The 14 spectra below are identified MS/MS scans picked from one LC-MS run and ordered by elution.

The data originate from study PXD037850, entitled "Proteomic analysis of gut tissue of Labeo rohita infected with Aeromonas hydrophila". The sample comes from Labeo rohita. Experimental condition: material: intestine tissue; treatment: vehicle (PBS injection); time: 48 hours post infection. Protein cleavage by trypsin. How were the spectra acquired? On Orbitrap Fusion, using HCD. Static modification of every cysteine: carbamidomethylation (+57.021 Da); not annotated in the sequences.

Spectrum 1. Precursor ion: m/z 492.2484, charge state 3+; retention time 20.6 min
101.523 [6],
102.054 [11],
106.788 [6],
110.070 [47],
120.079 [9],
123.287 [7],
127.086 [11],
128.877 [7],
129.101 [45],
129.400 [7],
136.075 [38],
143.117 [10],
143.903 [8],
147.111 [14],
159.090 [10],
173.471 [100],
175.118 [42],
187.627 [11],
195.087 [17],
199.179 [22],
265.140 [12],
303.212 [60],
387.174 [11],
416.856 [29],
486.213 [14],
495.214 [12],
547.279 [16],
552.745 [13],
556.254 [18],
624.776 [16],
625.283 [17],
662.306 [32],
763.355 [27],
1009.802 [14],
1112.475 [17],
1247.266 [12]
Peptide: IIHGAGYTDEDKR
Assignment confidence: 99%
Matched peaks:
ion	m/z
y1	175.12
y2	303.21
y4	547.28
y5	662.31
y6	763.36
y10²⁺	556.25
y11²⁺	624.78
y11³⁺	416.86
y4-H2O²⁺	265.14
a2	199.18
HG internal	195.09
E immonium	102.05
H immonium	110.07
Y immonium	136.08
y11²⁺+i	625.28

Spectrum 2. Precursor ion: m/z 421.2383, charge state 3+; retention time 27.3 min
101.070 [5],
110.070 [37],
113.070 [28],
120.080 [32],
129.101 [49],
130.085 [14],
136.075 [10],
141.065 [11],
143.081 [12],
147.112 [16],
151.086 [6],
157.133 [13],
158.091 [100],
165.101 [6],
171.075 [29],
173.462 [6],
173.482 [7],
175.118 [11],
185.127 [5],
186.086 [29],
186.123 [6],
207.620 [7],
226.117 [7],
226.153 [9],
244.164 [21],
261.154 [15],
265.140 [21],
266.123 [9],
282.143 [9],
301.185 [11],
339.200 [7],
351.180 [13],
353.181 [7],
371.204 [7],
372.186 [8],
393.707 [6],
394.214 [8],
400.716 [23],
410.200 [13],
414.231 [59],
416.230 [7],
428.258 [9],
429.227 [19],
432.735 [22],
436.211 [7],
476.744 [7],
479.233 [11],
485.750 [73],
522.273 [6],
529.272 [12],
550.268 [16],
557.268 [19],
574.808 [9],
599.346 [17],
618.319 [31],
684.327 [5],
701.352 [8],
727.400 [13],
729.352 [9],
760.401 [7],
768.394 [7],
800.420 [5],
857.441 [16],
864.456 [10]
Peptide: LANVHGAPLQNK
Assignment confidence: 99%
Matched peaks:
ion	m/z
y1	147.11
y2	261.15
y5	599.35
y7	727.40
y8	864.46
y8²⁺	432.74
y11²⁺	574.81
b2	185.13
b8	760.40
y1-H2O	129.10
y1-NH3	130.09
y3-NH3	372.19
b3-NH3	282.14
a2	157.13
Q immonium	101.07
H immonium	110.07

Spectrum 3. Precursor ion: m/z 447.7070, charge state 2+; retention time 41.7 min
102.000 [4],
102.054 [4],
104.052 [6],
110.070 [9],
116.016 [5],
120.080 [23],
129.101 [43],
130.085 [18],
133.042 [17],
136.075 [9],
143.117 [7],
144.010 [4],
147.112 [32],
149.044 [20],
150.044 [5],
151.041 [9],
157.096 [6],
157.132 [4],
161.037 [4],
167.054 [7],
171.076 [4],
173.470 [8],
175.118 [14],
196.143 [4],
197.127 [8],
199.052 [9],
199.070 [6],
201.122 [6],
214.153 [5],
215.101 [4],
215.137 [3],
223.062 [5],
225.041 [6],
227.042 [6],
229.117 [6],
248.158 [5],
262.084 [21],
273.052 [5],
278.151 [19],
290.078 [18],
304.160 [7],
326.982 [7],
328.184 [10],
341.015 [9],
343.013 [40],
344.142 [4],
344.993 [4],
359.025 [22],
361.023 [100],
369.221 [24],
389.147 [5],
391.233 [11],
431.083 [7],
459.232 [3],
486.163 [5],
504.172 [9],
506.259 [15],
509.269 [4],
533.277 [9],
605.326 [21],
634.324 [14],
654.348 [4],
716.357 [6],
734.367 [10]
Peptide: CEVDLMK
Assignment confidence: 99%
Matched peaks:
ion	m/z
y1	147.11
y2	278.15
y3	391.23
y4	506.26
y5	605.33
y6	734.37
b2	290.08
b3	389.15
b4	504.17
y1-H2O	129.10
y1-NH3	130.09
y6-H2O	716.36
b4-H2O	486.16
a1	133.04
a2	262.08
VDL internal	328.18
EVD internal	344.14
E immonium	102.05
M immonium	104.05

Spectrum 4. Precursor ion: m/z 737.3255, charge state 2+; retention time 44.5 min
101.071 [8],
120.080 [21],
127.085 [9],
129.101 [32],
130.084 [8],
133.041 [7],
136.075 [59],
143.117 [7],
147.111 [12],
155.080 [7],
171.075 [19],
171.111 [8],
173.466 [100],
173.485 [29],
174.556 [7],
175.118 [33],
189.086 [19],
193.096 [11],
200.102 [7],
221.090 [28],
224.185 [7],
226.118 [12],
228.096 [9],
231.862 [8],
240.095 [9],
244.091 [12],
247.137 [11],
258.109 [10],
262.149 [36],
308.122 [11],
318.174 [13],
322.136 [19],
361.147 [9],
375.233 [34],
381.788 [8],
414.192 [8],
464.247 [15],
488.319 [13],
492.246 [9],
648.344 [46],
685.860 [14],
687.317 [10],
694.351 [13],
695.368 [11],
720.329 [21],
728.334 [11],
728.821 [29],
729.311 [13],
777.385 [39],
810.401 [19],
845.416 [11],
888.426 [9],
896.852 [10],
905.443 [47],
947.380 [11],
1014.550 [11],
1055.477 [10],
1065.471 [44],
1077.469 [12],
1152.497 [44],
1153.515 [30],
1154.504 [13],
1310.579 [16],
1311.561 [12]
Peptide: YGTSCQECILSR
Assignment confidence: 99%
Matched peaks:
ion	m/z
y1	175.12
y2	262.15
y3	375.23
y4	488.32
y5	648.34
y6	777.39
y7	905.44
y8	1065.47
y9	1152.50
y11	1310.58
b2	221.09
b3	322.14
y7-NH3	888.43
a2	193.10
TS-H2O internal	171.08
TS internal	189.09
Q immonium	101.07
C(cam) immonium	133.04
Y immonium	136.08

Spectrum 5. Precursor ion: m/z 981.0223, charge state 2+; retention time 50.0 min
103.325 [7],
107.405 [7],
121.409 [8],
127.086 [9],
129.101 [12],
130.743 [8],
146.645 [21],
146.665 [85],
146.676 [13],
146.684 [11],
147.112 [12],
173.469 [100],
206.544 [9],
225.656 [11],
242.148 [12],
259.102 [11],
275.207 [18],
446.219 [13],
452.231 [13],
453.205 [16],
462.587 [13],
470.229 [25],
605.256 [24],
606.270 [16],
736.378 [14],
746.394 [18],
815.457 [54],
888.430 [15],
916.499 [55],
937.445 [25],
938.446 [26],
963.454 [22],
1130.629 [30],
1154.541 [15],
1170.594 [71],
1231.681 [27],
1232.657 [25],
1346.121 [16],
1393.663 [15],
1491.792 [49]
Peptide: LAGNNPYTTITPQSIDKK
Assignment confidence: 90%
Matched peaks:
ion	m/z
y1	147.11
y2	275.21
y7	815.46
y8	916.50
y10	1130.63
y11	1231.68
y13	1491.79
y13²⁺	746.39
b3	242.15
b5	470.23
y1-H2O	129.10
b5-H2O	452.23
b5-NH3	453.21

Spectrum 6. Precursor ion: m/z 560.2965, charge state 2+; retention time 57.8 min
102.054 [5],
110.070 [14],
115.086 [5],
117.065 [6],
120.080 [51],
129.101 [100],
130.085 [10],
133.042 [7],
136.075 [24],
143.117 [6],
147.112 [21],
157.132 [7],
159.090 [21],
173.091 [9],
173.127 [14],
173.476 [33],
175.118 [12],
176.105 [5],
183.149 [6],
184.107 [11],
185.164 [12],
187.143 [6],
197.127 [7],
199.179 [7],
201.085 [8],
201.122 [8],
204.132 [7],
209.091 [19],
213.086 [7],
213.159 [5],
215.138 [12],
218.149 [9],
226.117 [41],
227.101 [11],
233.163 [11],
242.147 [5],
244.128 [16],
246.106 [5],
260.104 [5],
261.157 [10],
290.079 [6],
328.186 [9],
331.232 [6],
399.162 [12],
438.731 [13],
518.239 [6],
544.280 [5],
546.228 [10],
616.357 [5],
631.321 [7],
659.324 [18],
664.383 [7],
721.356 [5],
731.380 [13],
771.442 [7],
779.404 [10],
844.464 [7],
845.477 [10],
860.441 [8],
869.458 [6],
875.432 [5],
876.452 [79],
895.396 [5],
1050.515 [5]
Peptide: DKPDWFLAK
Assignment confidence: 99%
Matched peaks:
ion	m/z
y1	147.11
y2	218.15
y3	331.23
y5	664.38
y6	779.40
y7	876.45
y7²⁺	438.73
b2	244.13
y1-H2O	129.10
y1-NH3	130.09
y2-NH3	201.12
b2-H2O	226.12
b2-NH3	227.10
PDW internal	399.16
PDWF internal	546.23
F immonium	120.08
W immonium	159.09

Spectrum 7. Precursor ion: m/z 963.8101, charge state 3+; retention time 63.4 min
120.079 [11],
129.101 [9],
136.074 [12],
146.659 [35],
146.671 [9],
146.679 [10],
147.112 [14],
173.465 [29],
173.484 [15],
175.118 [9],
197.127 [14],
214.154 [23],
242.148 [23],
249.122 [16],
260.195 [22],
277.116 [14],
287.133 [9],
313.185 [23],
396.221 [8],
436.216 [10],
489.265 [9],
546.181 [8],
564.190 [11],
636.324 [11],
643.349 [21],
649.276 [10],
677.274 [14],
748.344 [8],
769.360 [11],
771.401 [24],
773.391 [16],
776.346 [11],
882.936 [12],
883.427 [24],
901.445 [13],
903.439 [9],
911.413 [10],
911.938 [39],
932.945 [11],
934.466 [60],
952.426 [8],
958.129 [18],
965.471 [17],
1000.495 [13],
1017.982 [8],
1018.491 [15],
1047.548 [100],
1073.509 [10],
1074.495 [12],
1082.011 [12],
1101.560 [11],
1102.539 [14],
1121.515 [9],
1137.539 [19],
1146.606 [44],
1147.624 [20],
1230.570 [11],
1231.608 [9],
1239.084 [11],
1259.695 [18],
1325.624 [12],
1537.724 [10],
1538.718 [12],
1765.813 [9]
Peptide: QLATGQQQGNVGGLGSYETVQHFNDIK
Assignment confidence: 99%
Matched peaks:
ion	m/z
y1	147.11
y2	260.20
y4	489.27
y5	636.32
y6	773.39
y7	901.45
y8	1000.50
y9	1101.56
y13	1537.72
y13²⁺	769.36
y16²⁺	882.94
y19²⁺	1017.98
y20²⁺	1082.01
b2	242.15
b3	313.19
y1-H2O	129.10
y7-H2O	883.43
y20-NH3²⁺	1073.51
y21-NH3²⁺	1137.54
b4-H2O	396.22
a2	214.15
p-NH3³⁺	958.13
TGQ internal	287.13
F immonium	120.08
Y immonium	136.07
y19²⁺+i	1018.49
y13+i	1538.72

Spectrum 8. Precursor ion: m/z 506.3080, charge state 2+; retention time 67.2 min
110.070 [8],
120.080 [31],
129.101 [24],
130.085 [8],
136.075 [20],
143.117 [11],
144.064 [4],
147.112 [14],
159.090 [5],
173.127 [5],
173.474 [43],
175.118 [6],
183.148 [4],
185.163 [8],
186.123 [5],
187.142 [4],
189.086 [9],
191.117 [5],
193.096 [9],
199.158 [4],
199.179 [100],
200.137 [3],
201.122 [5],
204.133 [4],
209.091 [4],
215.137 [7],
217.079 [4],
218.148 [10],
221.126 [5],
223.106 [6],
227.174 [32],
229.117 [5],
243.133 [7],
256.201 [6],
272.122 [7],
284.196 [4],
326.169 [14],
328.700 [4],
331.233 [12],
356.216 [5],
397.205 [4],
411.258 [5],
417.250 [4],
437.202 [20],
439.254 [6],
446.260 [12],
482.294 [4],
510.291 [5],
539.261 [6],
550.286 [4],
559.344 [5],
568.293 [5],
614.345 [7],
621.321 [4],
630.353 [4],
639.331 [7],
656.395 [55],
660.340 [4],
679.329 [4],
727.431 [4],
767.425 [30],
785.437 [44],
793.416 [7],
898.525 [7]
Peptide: LIEPLDLAK
Assignment confidence: 99%
Matched peaks:
ion	m/z
y1	147.11
y2	218.15
y3	331.23
y4	446.26
y5	559.34
y6	656.40
y6²⁺	328.70
y7	785.44
y8	898.53
b2	227.17
b3	356.22
y1-H2O	129.10
y1-NH3	130.09
y2-H2O	200.14
y2-NH3	201.12
y7-H2O	767.43
a2	199.18
IE-CO internal	215.14
LD internal	229.12
IE internal	243.13
PLD internal	326.17
PLDL internal	439.25
PLDLA internal	510.29

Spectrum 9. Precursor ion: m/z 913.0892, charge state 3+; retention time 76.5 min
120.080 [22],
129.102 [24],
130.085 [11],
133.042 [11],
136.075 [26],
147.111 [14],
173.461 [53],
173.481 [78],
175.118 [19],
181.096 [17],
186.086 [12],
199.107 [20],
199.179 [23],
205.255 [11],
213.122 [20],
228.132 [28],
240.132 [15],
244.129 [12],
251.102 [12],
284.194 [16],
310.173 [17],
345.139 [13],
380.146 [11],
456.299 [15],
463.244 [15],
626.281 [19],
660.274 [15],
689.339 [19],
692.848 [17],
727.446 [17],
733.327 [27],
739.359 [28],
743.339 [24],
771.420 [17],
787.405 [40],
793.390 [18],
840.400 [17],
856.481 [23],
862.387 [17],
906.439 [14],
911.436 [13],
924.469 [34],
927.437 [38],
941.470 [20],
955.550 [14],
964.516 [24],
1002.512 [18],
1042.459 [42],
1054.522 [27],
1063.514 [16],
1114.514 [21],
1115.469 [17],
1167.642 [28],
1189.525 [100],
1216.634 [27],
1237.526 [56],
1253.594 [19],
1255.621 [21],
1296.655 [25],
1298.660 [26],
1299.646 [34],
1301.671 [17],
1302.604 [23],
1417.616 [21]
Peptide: DKANYSLNTDDPTIFDSTLNSDYK
Assignment confidence: 99%
Matched peaks:
ion	m/z
y1	147.11
y2	310.17
y5	626.28
y6	739.36
y7	840.40
y8	927.44
y9	1042.46
y10	1189.53
y11	1302.60
b2	244.13
b8	906.44
b11	1237.53
y1-H2O	129.10
y1-NH3	130.09
b13-H2O	1417.62
F immonium	120.08
Y immonium	136.08

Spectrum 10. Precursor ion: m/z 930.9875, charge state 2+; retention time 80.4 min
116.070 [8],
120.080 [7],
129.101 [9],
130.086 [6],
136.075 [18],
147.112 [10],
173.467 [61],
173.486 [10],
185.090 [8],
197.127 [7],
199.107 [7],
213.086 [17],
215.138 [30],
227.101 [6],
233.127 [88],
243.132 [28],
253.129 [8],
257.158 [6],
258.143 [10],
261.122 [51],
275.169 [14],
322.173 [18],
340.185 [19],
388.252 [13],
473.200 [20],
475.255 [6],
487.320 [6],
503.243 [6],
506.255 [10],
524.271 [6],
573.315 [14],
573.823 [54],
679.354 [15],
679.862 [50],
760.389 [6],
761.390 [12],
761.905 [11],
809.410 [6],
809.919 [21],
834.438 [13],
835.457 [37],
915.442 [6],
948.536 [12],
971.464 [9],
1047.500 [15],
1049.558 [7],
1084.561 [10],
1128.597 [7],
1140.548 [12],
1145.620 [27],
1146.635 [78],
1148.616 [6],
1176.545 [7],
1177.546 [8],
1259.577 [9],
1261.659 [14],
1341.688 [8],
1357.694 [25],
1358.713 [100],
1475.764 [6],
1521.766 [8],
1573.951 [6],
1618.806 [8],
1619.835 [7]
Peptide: ELPYPDPTIGQYVIQK
Assignment confidence: 99%
Matched peaks:
ion	m/z
y1	147.11
y2	275.17
y3	388.25
y4	487.32
y7	835.46
y8	948.54
y10	1146.64
y10²⁺	573.82
y11	1261.66
y12	1358.71
y12²⁺	679.86
y13	1521.77
y13²⁺	761.39
y14	1618.81
y14²⁺	809.92
b2	243.13
b3	340.19
b4	503.24
y1-H2O	129.10
y1-NH3	130.09
y2-H2O	257.16
y2-NH3	258.14
y12-NH3	1341.69
b3-H2O	322.17
a2	215.14
PD-CO internal	185.09
PT internal	199.11
PD internal	213.09
PY-CO internal	233.13
PY internal	261.12
PYPD internal	473.20
Y immonium	136.08

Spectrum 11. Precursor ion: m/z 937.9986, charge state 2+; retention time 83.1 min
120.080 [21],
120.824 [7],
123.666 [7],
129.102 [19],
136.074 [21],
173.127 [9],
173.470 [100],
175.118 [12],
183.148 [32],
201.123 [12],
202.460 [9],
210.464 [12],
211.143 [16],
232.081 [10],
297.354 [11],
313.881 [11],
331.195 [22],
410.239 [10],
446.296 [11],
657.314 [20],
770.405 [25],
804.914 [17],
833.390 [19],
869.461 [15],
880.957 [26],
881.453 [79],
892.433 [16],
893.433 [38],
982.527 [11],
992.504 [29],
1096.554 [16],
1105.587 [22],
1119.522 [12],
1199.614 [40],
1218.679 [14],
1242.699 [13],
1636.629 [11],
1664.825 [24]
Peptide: LPPGEYLIVPSTFEANK
Assignment confidence: 90%
Matched peaks:
ion	m/z
y8	893.43
y9	992.50
y10	1105.59
y11	1218.68
y15	1664.83
y16²⁺	881.45
b2	211.14
b6	657.31
b7	770.41
y1-H2O	129.10
a2	183.15
F immonium	120.08
Y immonium	136.07

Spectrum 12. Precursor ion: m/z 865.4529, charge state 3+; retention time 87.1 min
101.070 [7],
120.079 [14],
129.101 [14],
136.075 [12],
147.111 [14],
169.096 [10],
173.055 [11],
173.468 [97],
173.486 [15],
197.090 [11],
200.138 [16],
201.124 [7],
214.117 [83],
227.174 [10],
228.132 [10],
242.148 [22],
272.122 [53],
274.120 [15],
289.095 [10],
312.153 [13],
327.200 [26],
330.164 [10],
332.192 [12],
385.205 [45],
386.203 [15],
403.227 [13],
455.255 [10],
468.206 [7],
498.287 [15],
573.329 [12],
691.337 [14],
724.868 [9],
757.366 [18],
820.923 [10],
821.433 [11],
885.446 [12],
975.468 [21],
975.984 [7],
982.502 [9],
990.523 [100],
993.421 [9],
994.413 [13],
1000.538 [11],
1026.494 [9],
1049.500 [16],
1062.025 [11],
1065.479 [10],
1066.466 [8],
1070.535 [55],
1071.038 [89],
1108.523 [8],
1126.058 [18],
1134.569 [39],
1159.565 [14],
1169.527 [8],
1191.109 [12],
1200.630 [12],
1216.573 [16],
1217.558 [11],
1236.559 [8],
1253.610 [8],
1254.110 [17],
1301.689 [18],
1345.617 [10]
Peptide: VNIQCPIECLRPELLADAVANAK
Assignment confidence: 90%
Matched peaks:
ion	m/z
y1	147.11
y3	332.19
y4	403.23
y6	573.33
y16²⁺	885.45
y18²⁺	990.52
y19²⁺	1070.54
y20²⁺	1134.57
y21²⁺	1191.11
b2	214.12
b3	327.20
b4	455.26
y1-H2O	129.10
y2-H2O	200.14
y2-NH3	201.12
y4-NH3	386.20
y19-NH3²⁺	1062.03
y20-NH3²⁺	1126.06
b2-NH3	197.09
AVA internal	242.15
Q immonium	101.07
y19²⁺+i	1071.04

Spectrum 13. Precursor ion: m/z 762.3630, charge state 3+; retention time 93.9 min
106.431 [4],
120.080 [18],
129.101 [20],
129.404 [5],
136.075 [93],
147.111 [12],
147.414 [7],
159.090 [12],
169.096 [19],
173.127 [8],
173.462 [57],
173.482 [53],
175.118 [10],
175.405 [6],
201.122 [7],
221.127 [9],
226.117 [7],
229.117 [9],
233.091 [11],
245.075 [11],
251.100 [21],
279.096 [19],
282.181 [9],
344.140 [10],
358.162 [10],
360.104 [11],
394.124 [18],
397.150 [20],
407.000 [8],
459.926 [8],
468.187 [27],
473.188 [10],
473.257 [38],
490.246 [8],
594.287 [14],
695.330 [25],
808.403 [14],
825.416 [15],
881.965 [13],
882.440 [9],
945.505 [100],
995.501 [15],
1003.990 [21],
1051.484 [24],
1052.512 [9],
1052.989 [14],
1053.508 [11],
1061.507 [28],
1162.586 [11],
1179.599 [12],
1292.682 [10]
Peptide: YDDELEEVLKNELTGNFEK
Assignment confidence: 99%
Matched peaks:
ion	m/z
y1	147.11
y5	594.29
y6	695.33
y7	808.40
y9	1051.48
y10	1179.60
y11	1292.68
y14²⁺	825.42
y15²⁺	881.97
y17²⁺	1003.99
y18²⁺	1061.51
b2	279.10
b3	394.12
y1-H2O	129.10
y10-NH3	1162.59
y17-NH3²⁺	995.50
y18-H2O²⁺	1052.51
y18-NH3²⁺	1052.99
a2	251.10
DDE internal	360.10
DDEL internal	473.19
F immonium	120.08
Y immonium	136.08

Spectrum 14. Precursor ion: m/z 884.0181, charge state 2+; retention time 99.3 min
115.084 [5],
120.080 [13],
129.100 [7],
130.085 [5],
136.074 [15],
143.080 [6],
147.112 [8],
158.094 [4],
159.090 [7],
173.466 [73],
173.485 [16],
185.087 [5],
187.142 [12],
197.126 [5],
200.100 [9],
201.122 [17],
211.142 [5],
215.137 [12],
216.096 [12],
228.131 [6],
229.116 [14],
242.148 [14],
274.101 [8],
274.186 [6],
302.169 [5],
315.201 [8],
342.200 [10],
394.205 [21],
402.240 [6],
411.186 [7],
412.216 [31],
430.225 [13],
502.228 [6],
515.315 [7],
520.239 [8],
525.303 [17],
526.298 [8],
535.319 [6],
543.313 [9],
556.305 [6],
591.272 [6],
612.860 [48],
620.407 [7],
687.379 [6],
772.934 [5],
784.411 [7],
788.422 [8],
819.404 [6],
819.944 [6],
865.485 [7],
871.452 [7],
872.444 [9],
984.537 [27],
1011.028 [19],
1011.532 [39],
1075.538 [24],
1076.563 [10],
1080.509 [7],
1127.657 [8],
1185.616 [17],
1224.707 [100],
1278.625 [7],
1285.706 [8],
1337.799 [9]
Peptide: TLSQLPPVAAVLESLTK
Assignment confidence: 90%
Matched peaks:
ion	m/z
y1	147.11
y11	1127.66
y12	1224.71
y12²⁺	612.86
y13	1337.80
b2	215.14
b3	302.17
b4	430.23
b5	543.31
y1-H2O	129.10
y1-NH3	130.09
b2-H2O	197.13
b4-H2O	412.22
b5-H2O	525.30
a2	187.14
a5	515.32
VAA internal	242.15
VLE internal	342.20
PPVAAV internal	535.32